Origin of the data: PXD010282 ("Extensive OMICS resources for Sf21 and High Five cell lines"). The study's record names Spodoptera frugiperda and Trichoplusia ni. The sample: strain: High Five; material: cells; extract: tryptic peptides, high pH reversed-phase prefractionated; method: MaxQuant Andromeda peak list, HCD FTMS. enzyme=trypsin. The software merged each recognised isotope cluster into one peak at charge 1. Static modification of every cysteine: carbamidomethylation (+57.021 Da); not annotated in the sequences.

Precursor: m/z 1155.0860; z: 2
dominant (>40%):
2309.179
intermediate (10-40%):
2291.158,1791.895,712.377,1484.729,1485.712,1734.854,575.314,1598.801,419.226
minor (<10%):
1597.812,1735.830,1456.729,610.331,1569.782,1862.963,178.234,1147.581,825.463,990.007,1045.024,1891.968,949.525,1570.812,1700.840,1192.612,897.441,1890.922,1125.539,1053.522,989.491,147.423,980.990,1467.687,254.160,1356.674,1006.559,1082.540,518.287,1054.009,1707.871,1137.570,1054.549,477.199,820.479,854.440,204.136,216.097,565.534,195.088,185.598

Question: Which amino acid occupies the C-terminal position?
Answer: It is lysine (K).

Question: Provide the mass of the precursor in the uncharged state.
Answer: A neutral mass of 2308.157 Da follows from (m/z − 1.00728) × 2.

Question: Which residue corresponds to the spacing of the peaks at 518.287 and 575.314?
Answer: Gap 57.027: glycine (G), residue mass 57.021.

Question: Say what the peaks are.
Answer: 2309.179 p, 1791.895 b15, 712.377 y7, 1484.729 b12, 1734.854 b14, 575.314 y6, 419.226 y4, 1597.812 b13, 1456.729 a12, 610.331 b5, 1862.963 a16, 825.463 y8, 1045.024 b18-NH3++, 949.525 b8, 1192.612 b10, 1890.922 b16, 1053.522 b18++, 989.491 b17++, 980.990 b17-NH3++, 1467.687 b12-NH3, 254.160 b2, 518.287 y5, 820.479 b7, 204.136 y2

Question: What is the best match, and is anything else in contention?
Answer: {"RPINEPLEGWYEIHGVSQGK": "secure, 99%"}

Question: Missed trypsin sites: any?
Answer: Missed sites: 0.

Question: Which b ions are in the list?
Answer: b2, b5, b7, b8, b10, b12, b13, b14, b15, b16, b17 and b18.

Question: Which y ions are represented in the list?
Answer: y2, y4, y5, y6, y7 and y8.

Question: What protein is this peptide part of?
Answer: Uncharacterized protein LOC113502037 (LOC113502037, A0A7E5WGF5, Trichoplusia ni), residues 66 to 85.